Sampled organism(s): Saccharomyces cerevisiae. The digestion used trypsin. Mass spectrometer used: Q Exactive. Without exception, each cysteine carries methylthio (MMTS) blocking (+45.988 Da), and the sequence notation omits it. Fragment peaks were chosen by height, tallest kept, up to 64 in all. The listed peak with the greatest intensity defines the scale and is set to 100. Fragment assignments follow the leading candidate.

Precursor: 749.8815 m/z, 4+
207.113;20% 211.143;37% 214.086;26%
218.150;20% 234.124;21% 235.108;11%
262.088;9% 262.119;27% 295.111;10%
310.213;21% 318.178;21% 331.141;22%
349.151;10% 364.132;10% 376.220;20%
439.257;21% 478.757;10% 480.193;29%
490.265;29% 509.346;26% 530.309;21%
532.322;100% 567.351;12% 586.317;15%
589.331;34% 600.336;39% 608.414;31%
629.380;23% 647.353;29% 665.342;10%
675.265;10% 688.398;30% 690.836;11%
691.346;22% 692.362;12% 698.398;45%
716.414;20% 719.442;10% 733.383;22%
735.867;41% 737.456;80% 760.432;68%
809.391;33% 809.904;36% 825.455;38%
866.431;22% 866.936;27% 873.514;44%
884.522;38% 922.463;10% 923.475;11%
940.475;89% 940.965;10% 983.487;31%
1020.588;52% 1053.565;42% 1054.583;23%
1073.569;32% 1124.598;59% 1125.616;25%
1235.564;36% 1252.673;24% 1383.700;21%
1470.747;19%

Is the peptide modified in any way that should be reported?
Yes. Modification list: oxidation on M9.

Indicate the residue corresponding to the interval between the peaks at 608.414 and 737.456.
The residue mass of glutamate (E) is 129.043, which matches the gap of 129.042.

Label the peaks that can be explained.
218.150 (y2 +AK), 376.220 (y4 +SA), 490.265 (y5 +N), 589.331 (y6 +V), 688.398 (y7 +V), 825.455 (y8 +H), 940.475 (y9 +D), 1053.565 (y10 +I), 1124.598 (y11 +A), 1252.673 (y12 +Q), 1383.700 (y13 +M), 692.362 (y13^2+), 1470.747 (y14 +S), 735.867 (y14^2+), 809.391 (y15^2+ +F), 866.431 (y16^2+ +N), 983.487 (y18^2+ +SF), 509.346 (b5), 608.414 (b6 +V), 737.456 (b7 +E), 884.522 (b8 +F), 922.463 (y9-18), 923.475 (y9-17), 1235.564 (y22-18^2+), 719.442 (b7-18), 207.113 (int. SF-28), 211.143 (int. PI), 234.124 (int. FN-28), 235.108 (int. SF), 262.119 (int. FN), 295.111 (int. FM(+15.99)), 310.213 (int. PIV), 331.141 (int. MQA), 349.151 (int. SFN), 439.257 (int. PIVE), 866.936 (y16^2+ iso1)

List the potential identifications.
GLKPIVEFM(+15.99)SFNFSMQAIDHVVNSAAK (0.99)
Apparently also in the isolation window: AFNM(+15.99)FILDPIFR/2 at m/z 750.39, with 480.193 (b4), 532.322 (y4), 647.353 (y5), 760.432 (y6), 873.514 (y7), 1020.588 (y8)